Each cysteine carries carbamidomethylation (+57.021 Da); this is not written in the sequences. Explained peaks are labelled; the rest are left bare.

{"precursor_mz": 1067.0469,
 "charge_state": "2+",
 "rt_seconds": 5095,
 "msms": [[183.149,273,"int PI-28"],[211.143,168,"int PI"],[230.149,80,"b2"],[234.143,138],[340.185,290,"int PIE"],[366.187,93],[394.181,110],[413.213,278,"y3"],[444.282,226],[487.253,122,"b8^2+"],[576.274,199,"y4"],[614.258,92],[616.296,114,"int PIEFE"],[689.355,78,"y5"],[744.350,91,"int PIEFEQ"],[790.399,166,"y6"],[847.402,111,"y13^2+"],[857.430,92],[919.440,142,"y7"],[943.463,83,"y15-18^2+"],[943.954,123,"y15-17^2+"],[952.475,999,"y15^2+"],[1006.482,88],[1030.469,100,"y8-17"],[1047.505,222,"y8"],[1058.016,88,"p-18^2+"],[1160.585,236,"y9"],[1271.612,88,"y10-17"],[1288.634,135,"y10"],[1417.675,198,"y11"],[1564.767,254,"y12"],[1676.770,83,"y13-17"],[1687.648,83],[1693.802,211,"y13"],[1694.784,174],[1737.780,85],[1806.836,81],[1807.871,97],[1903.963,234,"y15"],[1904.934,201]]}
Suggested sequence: TKPIEFEQLQETLYHEK
ID confidence: 0.99
Molecular formula: C97H149N23O31 | Calculated monoisotopic mass: 2132.0790 Da | Mass error: +0.1 ppm | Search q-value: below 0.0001 | Source protein: Processing protease (BATR1942_06235, A0ABM5LWW2) | Residues: 2-18 | Species: Bacillus atrophaeus | Neutral mass: 2132.079 Da | Stretches of unproven order: T1-K2, P3-I4, H15-K17

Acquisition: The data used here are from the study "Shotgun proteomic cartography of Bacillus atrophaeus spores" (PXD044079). The sample was obtained from Bacillus atrophaeus ATCC 9372. Proteins were cut into peptides with trypsin. Spectra were acquired on Q Exactive HF.